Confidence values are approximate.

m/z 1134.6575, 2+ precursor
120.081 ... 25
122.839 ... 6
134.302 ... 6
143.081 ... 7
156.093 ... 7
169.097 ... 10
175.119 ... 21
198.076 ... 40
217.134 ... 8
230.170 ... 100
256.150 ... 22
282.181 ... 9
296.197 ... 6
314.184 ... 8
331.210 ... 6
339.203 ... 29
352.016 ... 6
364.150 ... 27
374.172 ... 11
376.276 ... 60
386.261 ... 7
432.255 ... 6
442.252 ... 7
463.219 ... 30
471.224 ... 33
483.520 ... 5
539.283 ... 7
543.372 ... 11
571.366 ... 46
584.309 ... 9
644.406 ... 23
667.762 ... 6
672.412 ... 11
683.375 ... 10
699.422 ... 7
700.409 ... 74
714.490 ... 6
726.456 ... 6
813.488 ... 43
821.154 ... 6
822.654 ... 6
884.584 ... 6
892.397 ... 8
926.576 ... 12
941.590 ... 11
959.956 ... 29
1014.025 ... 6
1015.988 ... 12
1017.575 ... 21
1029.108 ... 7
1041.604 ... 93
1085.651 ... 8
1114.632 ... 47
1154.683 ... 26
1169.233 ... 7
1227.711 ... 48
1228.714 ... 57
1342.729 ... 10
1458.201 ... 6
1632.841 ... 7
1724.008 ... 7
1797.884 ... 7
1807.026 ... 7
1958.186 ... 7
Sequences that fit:
* (+229.16)-LK(+100.02)ELIDLPPFEIVTGVR	0.90
Modified residues: a TMT 6/10/11-plex tag on the N-terminus and succinylation on K2
Elemental formula: C103[13C]4H175N22[15N]O30
Monoisotopic mass: 2267.2980 Da
Precursor error: +1.1 ppm
Explained intensity: 62%
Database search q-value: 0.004
Protein match: C->U-editing enzyme APOBEC-2 (Apobec2, Q9WV35)
Protein's organism: Mus musculus
Annotation: 175.119 y1 +R, 331.210 y3 +GV, 432.255 y4 +T, 644.406 y6 +IV, 1017.575 y9 +PFE, 1114.632 y10 +P, 1227.711 y11 +L, 1342.729 y12 +D, 571.366 b2 +(+229.16)-LK(+100.02), 700.409 b3 +E, 813.488 b4 +L, 926.576 b5 +I, 1041.604 b6 +D, 1154.683 b7 +L, 314.184 y3-NH3, 683.375 b3-NH3, 543.372 a2, 672.412 a3, 374.172 PFE internal, 471.224 PPFE internal, 584.309 PPFEI internal, 120.081 immonium F, 230.170 tag ion, 1228.714 y11 M+1

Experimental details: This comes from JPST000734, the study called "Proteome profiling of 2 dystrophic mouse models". The sample analysed here came from Mus musculus. Conditions of this sample: strain: C57BL/6 background; material: tibialis anterior muscle; health: mixed: healthy and Duchenne muscular dystrophy models; time: 80 weeks of age; multiplexed genotypes: wild type, mdx, mdx52 (3 mice each); fraction: IEF fraction 20. Proteins were proteolysed with trypsin. The mass spectrometer used was Q Exactive, with HCD as the fragmentation method.